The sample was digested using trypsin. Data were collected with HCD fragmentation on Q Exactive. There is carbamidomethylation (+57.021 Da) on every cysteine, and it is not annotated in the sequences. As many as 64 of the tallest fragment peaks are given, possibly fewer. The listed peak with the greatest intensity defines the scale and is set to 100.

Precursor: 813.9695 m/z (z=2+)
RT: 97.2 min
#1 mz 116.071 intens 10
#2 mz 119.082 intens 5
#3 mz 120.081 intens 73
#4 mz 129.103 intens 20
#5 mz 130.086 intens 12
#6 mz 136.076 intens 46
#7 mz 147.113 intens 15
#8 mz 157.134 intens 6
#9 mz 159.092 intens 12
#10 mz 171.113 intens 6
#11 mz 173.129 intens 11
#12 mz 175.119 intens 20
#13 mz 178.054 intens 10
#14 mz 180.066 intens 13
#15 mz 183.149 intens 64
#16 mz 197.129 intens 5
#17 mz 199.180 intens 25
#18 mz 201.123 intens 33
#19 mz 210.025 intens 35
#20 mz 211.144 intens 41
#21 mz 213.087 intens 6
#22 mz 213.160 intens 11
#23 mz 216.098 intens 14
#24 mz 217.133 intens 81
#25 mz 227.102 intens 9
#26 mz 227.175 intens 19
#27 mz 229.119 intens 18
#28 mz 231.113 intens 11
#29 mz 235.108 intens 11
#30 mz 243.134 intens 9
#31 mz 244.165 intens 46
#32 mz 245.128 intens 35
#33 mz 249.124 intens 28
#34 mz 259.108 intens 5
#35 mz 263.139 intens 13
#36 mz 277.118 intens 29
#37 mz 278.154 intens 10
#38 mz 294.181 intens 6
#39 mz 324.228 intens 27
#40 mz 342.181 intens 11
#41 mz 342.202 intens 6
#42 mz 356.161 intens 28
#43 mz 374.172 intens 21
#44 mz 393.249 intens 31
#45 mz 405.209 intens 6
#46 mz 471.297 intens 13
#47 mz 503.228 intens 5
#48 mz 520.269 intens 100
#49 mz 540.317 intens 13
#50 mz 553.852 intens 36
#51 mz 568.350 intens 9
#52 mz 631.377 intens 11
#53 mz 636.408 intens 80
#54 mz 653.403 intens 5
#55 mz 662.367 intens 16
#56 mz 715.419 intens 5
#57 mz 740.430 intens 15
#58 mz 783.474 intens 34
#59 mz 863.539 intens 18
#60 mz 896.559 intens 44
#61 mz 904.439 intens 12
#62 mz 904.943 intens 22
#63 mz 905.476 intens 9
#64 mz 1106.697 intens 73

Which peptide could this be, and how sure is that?
EFPFPILFPPVVPK (confidence 0.99)

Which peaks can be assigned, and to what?
120.081 (F immonium), 129.103 (y1-H2O), 130.086 (y1-NH3), 147.113 (y1), 244.165 (y2), 249.124 (a2), 259.108 (b2-H2O), 277.118 (b2), 294.181 (int. PPV), 324.228 (int. PIL), 342.181 (int. PFP), 356.161 (b3-H2O), 374.172 (b3), 393.249 (int. PPVV), 471.297 (int. FPIL), 503.228 (b4-H2O), 553.852 (y10²⁺), 568.350 (int. PFPIL), 636.408 (y6), 715.419 (int. PFPILF), 783.474 (y7), 896.559 (y8), 1106.697 (y10)

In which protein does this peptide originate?
phosphoglycerate mutase (2,3-diphosphoglycerate-independent) (PLOB_00025406, A0ABN8NUB7), residues 303 to 316.

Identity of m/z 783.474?
The annotation at m/z 783.474 is y7, which stands for the last 7 residues (FPPVVPK), charge 1+.

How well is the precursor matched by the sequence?
The calculated value is m/z 813.9683, and the resulting error is +1.4 ppm.

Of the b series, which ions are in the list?
b2 and b3.